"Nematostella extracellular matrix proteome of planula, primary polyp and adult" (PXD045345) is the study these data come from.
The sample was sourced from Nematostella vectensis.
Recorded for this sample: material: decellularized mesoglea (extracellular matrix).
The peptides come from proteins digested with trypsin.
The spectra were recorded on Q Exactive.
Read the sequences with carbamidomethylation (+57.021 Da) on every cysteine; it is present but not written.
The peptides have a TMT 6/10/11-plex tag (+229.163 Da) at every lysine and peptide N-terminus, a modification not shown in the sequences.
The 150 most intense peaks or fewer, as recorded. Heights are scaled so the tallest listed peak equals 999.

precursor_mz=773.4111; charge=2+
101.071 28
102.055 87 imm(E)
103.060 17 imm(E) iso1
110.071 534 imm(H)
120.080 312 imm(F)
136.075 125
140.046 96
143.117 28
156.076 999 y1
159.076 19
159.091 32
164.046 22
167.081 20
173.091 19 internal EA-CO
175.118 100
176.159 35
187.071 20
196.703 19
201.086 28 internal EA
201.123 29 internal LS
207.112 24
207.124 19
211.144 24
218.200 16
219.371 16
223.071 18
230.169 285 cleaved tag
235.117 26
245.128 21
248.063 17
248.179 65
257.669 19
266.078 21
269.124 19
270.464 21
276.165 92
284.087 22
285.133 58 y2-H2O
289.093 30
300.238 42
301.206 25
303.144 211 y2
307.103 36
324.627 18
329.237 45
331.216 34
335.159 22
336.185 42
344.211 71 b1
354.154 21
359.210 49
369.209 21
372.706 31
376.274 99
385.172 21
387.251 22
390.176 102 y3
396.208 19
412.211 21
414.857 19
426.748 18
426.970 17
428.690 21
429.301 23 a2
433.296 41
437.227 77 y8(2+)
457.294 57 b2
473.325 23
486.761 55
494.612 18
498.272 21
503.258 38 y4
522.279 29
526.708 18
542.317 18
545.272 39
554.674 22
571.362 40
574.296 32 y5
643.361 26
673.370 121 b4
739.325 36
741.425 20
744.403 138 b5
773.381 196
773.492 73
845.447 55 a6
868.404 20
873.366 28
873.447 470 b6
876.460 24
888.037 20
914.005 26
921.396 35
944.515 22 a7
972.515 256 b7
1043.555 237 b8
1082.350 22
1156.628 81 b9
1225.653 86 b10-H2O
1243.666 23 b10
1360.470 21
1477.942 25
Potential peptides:
1. NLSEAEVALSFH - 99%
Molecular formula: C66[13C]4H109N16[15N]O22; Theoretical neutral mass: 1544.8038 Da; Precursor error: +2.5 ppm; Share of listed intensity explained: 64%; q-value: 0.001; Peptide ends: one end was not made by the enzyme